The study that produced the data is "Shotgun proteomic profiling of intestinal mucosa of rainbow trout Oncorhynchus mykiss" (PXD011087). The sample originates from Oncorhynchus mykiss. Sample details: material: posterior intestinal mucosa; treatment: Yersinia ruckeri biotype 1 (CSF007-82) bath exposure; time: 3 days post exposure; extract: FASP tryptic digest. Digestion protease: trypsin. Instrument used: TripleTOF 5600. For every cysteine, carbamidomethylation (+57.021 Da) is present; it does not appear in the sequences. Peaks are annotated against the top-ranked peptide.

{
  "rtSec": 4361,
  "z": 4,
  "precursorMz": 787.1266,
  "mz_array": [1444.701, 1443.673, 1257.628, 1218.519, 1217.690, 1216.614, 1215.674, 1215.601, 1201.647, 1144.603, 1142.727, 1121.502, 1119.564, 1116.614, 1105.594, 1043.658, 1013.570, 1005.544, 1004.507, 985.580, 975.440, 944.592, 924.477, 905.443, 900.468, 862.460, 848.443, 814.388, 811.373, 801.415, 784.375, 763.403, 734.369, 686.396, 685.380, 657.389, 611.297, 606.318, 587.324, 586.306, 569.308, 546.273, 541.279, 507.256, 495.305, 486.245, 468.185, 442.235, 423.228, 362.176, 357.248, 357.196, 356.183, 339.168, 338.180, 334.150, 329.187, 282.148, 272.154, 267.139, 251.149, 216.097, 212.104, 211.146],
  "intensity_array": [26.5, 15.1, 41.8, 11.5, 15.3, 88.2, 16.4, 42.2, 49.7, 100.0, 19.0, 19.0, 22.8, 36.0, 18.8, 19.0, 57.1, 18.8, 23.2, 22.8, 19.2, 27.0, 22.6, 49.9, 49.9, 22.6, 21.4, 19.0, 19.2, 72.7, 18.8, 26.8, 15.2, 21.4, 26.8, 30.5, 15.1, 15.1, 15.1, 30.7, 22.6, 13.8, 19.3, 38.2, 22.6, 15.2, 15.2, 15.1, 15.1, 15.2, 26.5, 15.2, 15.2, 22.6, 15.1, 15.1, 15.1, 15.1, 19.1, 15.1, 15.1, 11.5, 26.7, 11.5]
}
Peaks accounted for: y5 546.273; b5 586.306; a6 657.389; b6 685.380; y7 811.373; y8 924.477; b10 1218.519; y10 1257.628; y11 1443.673
Putative peptide: RIVGCVCEEDNTAVVWFWLHQGDAQR
Match confidence: probable, 90%
PTMs: only the fixed ones; Elemental formula: C137H205N41O41S2; Precursor mass error: +3.6 ppm; Matched intensity: 13%; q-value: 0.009; Residues whose order the peaks leave open: R1-C5, C7-D10, N11-V15, F17-W18, H20-Q21, G22-R26